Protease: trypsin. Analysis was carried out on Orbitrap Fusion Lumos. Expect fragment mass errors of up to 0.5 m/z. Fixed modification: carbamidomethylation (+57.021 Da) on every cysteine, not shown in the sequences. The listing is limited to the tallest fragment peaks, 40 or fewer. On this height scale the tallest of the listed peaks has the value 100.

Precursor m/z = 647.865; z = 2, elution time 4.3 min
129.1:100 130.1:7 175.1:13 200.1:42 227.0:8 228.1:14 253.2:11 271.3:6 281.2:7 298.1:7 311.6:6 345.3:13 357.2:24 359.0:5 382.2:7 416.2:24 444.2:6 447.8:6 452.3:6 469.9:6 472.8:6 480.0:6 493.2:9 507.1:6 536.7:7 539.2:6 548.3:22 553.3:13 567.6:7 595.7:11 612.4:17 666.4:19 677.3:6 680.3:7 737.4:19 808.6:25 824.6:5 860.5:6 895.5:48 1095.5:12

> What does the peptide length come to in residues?
Number of residues: 13.

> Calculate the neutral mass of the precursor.
1293.715 Da, where the mass equals 2 times (m/z − 1.00728).

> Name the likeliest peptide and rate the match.
AKAESAALHAGLR
Probability correct: 99%
Alternative assignments: none

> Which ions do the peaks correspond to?
- y1 +R, 175.1
- y3 +GL, 345.3
- y4 +A, 416.2
- y5 +H, 553.3
- y6 +L, 666.4
- y7 +A, 737.4
- y8 +A, 808.6
- y9 +S, 895.5
- y11 +AE, 1095.5
- y11^2, 548.3
- b2 +AK, 200.1
- b3-18, 253.2
- b4-18, 382.2
- y12^2 or b7-17, 612.4

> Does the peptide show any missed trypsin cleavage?
1, on the C-terminal side of K2.

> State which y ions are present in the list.
y1, y3, y4, y5, y6, y7, y8, y9 and y11.

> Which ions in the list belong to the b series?
b2.